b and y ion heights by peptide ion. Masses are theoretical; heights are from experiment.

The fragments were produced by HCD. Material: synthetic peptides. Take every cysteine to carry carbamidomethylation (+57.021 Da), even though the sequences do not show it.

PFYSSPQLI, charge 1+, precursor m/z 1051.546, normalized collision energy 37
132.102 : 0.071 "y1+"
245.128 : 1.000 "b2+"
245.186 : 0.036 "y2+"
373.245 : 0.039 "y3+"
408.192 : 0.217 "b3+"
470.297 : 0.119 "y4+"
495.224 : 0.064 "b4+"
582.256 : 0.042 "b5+"

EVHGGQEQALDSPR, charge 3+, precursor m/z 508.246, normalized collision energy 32
175.119 : 0.397 "y1+"
359.204 : 0.332 "y3+"
369.164 : 0.362 "b7++"
474.231 : 0.897 "y4+"
587.315 : 1.000 "y5+"
608.279 : 0.540 "b6+"
658.352 : 0.836 "y6+"
737.321 : 0.402 "b7+"
865.380 : 0.334 "b8+"
936.417 : 0.386 "b9+"

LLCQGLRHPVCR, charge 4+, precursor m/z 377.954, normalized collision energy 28
175.119 : 0.101 "y1+"
227.175 : 0.062 "b2+"
266.139 : 0.584 "y4++"
332.184 : 0.008 "y8+++"
334.668 : 0.027 "y5++"
335.150 : 0.140 "y2+"
374.870 : 0.036 "y9+++"
387.206 : 0.015 "b3+"
412.719 : 0.041 "y6++"
421.239 : 0.054 "b7++"
428.213 : 1.000 "y10+++"
434.218 : 0.197 "y3+"
465.908 : 0.748 "y11+++"
469.261 : 0.056 "y7++"
489.769 : 0.035 "b8++"
497.772 : 0.694 "y8++"
515.265 : 0.682 "b4+"
531.271 : 0.358 "y4+"
561.801 : 0.939 "y9++"
572.286 : 0.014 "b5+"
641.816 : 0.872 "y10++"
668.330 : 0.053 "y5+"
841.471 : 0.023 "b7+"

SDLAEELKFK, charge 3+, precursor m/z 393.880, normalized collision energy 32
147.113 : 0.492 "y1+"
203.066 : 0.826 "b2+"
268.184 : 0.082 "y4++"
294.181 : 0.893 "y2+"
316.150 : 0.123 "b3+"
332.705 : 0.034 "y5++"
387.187 : 0.033 "b4+"
397.226 : 0.143 "y6++"
422.276 : 0.654 "y3+"
432.745 : 0.460 "y7++"
489.287 : 0.163 "y8++"
535.360 : 0.562 "y4+"
664.403 : 0.902 "y5+"
793.445 : 0.906 "y6+"
864.483 : 1.000 "y7+"

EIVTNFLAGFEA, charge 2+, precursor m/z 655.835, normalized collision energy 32
219.098 : 0.839 "y2+"
243.134 : 0.933 "b2+"
342.202 : 0.278 "b3+"
366.166 : 0.124 "y3+"
423.187 : 0.108 "y4+"
443.250 : 0.101 "b4+"
557.293 : 0.214 "b5+"
607.309 : 0.149 "y6+"
704.361 : 1.000 "b6+"
817.445 : 0.253 "b7+"
888.483 : 0.108 "b8+"
945.504 : 0.450 "b9+"

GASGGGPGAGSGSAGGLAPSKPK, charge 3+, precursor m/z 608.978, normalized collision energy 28
129.066 : 0.230 "b2+"
147.113 : 0.048 "y1+"
216.098 : 0.167 "b3+"
244.166 : 0.166 "y2+"
273.119 : 0.061 "b4+"
278.676 : 0.155 "y5++"
314.195 : 0.102 "y6++"
330.141 : 0.086 "b5+"
370.737 : 0.023 "y7++"
372.261 : 0.021 "y3+"
387.162 : 0.127 "b6+"
399.248 : 0.036 "y8++"
427.758 : 0.055 "y9++"
459.293 : 0.029 "y4+"
463.277 : 0.035 "y10++"
484.215 : 0.069 "b7+"
535.304 : 0.034 "y12++"
541.237 : 0.023 "b8+"
556.345 : 0.672 "y5+"
578.820 : 0.059 "y13++"
607.330 : 0.473 "y14++"
612.274 : 0.052 "b9+"
627.382 : 0.301 "y6+"
642.849 : 0.097 "y15++"
671.360 : 0.158 "y16++"
719.886 : 1.000 "y17++"
748.397 : 0.444 "y18++"
776.908 : 0.538 "y19++"
797.488 : 0.062 "y8+"
805.418 : 0.595 "y20++"
839.911 : 0.043 "b22++"
848.934 : 0.549 "y21++"
854.509 : 0.169 "y9+"
925.547 : 0.042 "y10+"
1028.439 : 0.029 "b15+"
1085.461 : 0.074 "b16+"
1213.654 : 0.040 "y14+"

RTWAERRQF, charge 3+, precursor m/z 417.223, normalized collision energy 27
166.086 : 0.015 "y1+"
222.621 : 0.007 "b3++"
258.156 : 0.006 "b2+"
303.677 : 0.135 "y4++"
368.198 : 1.000 "y5++"
400.712 : 0.010 "b6++"
444.235 : 0.038 "b3+"
450.246 : 0.013 "y3+"
478.762 : 0.025 "b7++"
496.757 : 0.022 "y7++"
515.273 : 0.032 "b4+"
547.281 : 0.062 "y8++"
644.315 : 0.058 "b5+"

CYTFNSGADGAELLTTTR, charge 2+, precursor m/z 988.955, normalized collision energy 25
175.119 : 0.128 "y1+"
276.167 : 0.150 "y2+"
324.101 : 0.653 "b2+"
377.214 : 0.393 "y3+"
425.149 : 0.782 "b3+"
478.262 : 0.843 "y4+"
572.217 : 0.108 "b4+"
591.346 : 0.418 "y5+"
686.260 : 0.148 "b5+"
703.350 : 0.029 "y14++"
704.430 : 0.303 "y6+"
773.292 : 0.211 "b6+"
827.408 : 0.172 "y16++"
833.473 : 0.396 "y7+"
901.351 : 0.033 "b8+"
904.510 : 0.158 "y8+"
961.531 : 0.761 "y9+"
1016.378 : 0.090 "b9+"
1076.558 : 0.633 "y10+"
1147.595 : 0.315 "y11+"
1204.617 : 1.000 "y12+"
1291.649 : 0.919 "y13+"
1405.692 : 0.839 "y14+"
1552.760 : 0.464 "y15+"
1653.808 : 0.297 "y16+"

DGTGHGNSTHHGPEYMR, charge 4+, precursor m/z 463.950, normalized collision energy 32
173.056 : 0.144 "b2+"
175.119 : 0.454 "y1+"
235.115 : 0.080 "y3++"
306.159 : 0.265 "y2+"
348.163 : 0.154 "y5++"
376.673 : 0.038 "y6++"
405.517 : 0.039 "y10+++"
445.203 : 0.699 "y7++"
469.223 : 0.632 "y3+"
508.225 : 0.335 "y13+++"
513.732 : 0.246 "y8++"
527.232 : 0.223 "y14+++"
560.915 : 0.182 "y15+++"
564.256 : 0.079 "y9++"
579.922 : 0.205 "y16+++"
598.265 : 0.329 "y4+"
607.772 : 0.085 "y10++"
664.794 : 0.078 "y11++"
693.304 : 0.508 "y12++"
695.318 : 0.411 "y5+"
752.340 : 1.000 "y6+"
761.834 : 0.051 "y13++"
889.398 : 0.266 "y7+"